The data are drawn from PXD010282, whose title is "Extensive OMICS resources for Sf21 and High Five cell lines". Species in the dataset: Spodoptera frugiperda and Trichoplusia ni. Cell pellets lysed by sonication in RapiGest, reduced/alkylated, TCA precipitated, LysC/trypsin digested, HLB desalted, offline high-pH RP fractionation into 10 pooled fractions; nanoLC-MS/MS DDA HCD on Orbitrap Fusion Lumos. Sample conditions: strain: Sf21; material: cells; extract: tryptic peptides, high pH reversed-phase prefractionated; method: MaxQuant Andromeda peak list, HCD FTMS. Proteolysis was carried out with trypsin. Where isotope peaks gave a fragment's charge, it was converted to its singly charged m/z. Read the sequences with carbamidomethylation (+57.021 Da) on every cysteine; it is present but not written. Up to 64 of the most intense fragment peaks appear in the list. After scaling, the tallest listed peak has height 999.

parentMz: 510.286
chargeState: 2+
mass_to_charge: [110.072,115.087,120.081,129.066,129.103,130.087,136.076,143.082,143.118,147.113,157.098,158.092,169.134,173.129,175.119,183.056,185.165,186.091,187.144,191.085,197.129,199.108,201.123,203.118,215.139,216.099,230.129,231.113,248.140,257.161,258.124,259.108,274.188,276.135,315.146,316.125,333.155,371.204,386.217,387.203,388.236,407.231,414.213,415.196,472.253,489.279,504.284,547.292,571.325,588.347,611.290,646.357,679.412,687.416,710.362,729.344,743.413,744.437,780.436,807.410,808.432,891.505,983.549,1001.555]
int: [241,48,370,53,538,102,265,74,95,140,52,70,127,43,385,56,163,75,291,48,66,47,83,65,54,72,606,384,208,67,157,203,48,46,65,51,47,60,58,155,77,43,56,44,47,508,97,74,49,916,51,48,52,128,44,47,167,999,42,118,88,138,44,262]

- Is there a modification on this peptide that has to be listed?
  No modifications to list.

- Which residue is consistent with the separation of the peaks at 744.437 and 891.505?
  Subtraction gives 147.068, which matches the residue mass of phenylalanine (F) (147.068).

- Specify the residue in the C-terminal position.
  It is arginine (R).

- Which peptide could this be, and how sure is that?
  QFGVVTNVR
Match confidence: very strong

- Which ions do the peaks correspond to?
  y1 +R (175.119) | y2 +V (274.188) | y4 +TN (489.279) | y5 +V (588.347) | y6 +V (687.416) | y7 +G (744.437) | y8 +F (891.505) | b2 +QF (276.135) | b3 +G (333.155) | y1-NH3 (158.092) | y2-NH3 (257.161) | y3-NH3 (371.204) | y4-NH3 (472.253) | y5-NH3 (571.325) | b2-H2O (258.124) | b2-NH3 (259.108) | b3-H2O (315.146) | b4-H2O (414.213) | b4-NH3 (415.196) | a2 (248.140) | int. GV-CO (129.103) | int. GV (157.098) | int. VT-CO (173.129) | int. VT (201.123) | int. TN (216.099) | immonium F (120.081)

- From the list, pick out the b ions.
  b2 and b3.

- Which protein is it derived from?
  MKI67 FHA domain-interacting nucleolar phosphoprotein (LOC118268275, A0A9R0EJF3, Spodoptera frugiperda), residues 95 to 103; the same sequence is also encoded elsewhere (other genes: 1).

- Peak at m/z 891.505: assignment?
  m/z 891.505, ion y8, the last 8 residues (FGVVTNVR), charge 1+.